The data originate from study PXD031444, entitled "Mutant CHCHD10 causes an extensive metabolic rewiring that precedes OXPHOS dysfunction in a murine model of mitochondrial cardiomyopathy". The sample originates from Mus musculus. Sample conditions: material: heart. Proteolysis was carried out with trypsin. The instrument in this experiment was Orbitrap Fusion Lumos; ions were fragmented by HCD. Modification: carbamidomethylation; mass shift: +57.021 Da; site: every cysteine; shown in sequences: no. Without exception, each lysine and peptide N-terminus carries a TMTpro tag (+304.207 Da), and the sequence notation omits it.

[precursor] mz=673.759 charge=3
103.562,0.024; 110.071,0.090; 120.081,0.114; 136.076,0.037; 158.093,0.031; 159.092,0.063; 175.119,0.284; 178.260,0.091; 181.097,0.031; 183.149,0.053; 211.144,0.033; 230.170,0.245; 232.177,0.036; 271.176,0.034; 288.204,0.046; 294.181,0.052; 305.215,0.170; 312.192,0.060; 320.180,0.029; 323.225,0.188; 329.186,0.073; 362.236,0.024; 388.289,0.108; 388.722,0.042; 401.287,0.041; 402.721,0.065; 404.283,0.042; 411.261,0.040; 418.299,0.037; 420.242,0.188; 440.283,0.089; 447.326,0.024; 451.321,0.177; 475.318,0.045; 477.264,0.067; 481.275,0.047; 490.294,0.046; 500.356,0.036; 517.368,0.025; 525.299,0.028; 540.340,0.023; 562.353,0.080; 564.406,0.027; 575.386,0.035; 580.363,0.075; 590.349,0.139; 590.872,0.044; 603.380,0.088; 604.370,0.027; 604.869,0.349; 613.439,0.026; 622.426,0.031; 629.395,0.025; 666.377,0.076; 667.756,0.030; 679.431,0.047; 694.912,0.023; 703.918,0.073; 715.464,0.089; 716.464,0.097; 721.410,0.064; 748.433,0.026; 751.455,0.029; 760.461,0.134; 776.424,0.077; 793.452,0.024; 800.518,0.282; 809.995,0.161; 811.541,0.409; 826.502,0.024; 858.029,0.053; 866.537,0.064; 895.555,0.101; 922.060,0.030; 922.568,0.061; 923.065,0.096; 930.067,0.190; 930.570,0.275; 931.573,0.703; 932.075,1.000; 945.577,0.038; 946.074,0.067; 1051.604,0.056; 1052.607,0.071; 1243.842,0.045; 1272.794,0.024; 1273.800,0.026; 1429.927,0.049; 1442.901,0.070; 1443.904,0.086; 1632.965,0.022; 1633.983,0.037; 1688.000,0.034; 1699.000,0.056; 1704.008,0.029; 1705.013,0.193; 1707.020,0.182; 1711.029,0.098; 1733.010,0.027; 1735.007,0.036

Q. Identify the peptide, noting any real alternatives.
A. DGIWKPTLVILR
Assignment confidence: 0.99
Lower-ranked matches: none found

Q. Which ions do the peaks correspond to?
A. 158.093 (y1-17); 159.092 (Imm-W); 175.119 (y1); 271.176 (y2-17); 288.204 (y2); 294.181 (internal-PTL-18); 305.215 (tag ion); 312.192 (internal-PTL); 401.287 (y3); 411.261 (internal-PTLV); 420.242 (b1); 477.264 (b2); 500.356 (y4); 562.353 (a3); 590.349 (b3); 604.869 (b5^2); 613.439 (y5); 622.426 (y8^2); 667.756 (p-18^3); 694.912 (b7-18^2); 703.918 (b7^2); 715.464 (y9^2); 748.433 (a4); 751.455 (b8-18^2); 760.461 (b8^2); 776.424 (b4); 800.518 (y11^2); 809.995 (b9^2); 811.541 (y7); 858.029 (b10-17^2); 866.537 (b10^2); 1243.842 (y8); 1429.927 (y9)

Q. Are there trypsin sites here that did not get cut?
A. None present.

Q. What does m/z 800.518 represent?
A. The peak at m/z 800.518 belongs to y11^2, i.e. the last 11 residues (GIWKPTLVILR), charge 2+.

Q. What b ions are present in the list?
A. b1, b2, b3, b4, b5, b7, b8, b9 and b10.